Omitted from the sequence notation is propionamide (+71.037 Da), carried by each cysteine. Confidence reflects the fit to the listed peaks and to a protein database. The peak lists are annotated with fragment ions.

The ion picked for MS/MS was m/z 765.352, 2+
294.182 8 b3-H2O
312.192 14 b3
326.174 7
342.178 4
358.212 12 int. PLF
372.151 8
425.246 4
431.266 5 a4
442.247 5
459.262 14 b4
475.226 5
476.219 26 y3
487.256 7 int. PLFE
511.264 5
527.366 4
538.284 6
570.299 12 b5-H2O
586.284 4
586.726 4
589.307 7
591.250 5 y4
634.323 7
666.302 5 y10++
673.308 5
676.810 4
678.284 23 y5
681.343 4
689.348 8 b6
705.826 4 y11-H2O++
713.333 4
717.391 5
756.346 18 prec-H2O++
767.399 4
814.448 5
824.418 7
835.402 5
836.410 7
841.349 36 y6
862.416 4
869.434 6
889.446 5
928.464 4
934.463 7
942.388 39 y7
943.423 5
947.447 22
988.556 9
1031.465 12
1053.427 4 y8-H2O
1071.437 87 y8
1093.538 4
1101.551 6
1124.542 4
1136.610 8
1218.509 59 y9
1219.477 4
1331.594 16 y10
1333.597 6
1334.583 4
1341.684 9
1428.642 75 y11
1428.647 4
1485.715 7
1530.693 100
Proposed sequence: TPLFETYSDWDR, very strong
Modified residues: none; Chemical formula: C70H96N16O23; Backbone bonds with an ion: 9 of 11; Protein match: Myotubularin-related protein 10 (MTMR10, Q9NXD2); Position in protein: 218-229; Residues the ladder does not order: W10-R12

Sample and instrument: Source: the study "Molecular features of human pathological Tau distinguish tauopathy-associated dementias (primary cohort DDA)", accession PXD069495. This sample is of Homo sapiens origin. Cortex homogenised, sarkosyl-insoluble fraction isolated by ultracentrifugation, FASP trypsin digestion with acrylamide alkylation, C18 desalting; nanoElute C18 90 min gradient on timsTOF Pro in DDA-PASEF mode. Recorded for this sample: material: cerebral cortex; clinical group: Alzheimer disease; extract: sarkosyl-insoluble fraction. Digestion was done with trypsin. Instrument used: timsTOF Pro.